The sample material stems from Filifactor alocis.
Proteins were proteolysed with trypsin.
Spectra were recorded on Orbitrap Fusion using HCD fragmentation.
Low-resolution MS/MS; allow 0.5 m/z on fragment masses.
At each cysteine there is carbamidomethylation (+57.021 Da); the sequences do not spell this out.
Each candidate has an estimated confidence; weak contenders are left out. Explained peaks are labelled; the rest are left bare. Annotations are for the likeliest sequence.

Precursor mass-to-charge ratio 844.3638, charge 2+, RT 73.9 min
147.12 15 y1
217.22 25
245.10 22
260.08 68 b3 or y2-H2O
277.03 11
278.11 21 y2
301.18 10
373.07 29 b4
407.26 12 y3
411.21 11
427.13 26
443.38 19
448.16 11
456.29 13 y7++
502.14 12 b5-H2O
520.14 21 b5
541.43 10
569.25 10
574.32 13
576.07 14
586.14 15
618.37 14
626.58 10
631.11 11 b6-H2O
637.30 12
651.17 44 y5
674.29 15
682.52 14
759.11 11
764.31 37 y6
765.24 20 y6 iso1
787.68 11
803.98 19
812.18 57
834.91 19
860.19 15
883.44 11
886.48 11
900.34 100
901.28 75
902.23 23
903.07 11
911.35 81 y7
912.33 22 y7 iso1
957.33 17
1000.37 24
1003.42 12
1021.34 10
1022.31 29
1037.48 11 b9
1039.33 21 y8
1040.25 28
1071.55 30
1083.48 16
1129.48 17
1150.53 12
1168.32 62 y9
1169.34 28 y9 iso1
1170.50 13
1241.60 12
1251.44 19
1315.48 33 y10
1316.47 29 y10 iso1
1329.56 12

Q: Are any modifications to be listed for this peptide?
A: Yes. What should be reported: oxidation on M5.

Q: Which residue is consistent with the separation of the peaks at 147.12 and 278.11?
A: Observed 130.99, residue mass 131.04, matched to methionine (M).

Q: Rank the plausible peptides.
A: {"SGDLM(ox)EQFLDEEMK": "almost certain, 99%"}

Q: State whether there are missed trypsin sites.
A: No site was missed.